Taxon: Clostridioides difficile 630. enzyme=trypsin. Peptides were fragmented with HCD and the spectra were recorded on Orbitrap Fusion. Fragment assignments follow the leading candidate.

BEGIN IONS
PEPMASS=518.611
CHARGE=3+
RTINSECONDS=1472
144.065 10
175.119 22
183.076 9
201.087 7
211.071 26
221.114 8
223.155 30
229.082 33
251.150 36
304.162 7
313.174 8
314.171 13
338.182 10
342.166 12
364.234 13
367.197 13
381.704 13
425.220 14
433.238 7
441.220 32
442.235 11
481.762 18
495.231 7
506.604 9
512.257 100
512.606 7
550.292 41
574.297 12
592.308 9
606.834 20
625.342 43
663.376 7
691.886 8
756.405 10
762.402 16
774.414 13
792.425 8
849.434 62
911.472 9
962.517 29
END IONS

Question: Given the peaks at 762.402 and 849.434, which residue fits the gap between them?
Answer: The gap equals 87.032 and corresponds to serine (S), which has a residue mass of 87.032.

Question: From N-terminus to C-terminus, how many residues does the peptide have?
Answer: 13 amino acid residues.

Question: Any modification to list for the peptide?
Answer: Yes. To report: acetylation on the N-terminus.

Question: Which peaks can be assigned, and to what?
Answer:
512.257: y4
849.434: y7
625.342: y5
550.292: y9 2+
251.150: internal-LH
229.082: b2
441.220: y3
223.155: internal-LH-CO
962.517: y8
211.071: b2-H2O
175.119: y1
606.834: y10 2+
481.762: y8 2+
762.402: y6
425.220: y7 2+
774.414: b7-H2O
364.234: internal-LLH
314.171: a3
381.704: y6 2+
574.297: b5-H2O
342.166: b3
338.182: internal-HIS
144.065: a1
592.308: b5
911.472: b8-H2O
792.425: b7
221.114: y3 2+
313.174: y5 2+
691.886: y12 2+
304.162: y2
495.231: y4-NH3
201.087: a2
663.376: y11 2+
512.606: precursor-H2O 3+

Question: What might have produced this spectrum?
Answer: (ac)-EGLLHISHIAHER, 90%

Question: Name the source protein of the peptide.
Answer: Polyribonucleotide nucleotidyltransferase (pnp, Q18BI4), residues 648 to 660.

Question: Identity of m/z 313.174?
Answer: m/z 313.174 is identified as y5 2+, representing the last 5 residues (IAHER), charge 2+.

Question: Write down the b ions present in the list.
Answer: b2, b3, b5 and b7.

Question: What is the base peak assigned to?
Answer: m/z 512.257 corresponds to y4, i.e. the last 4 residues (AHER), charge 1+.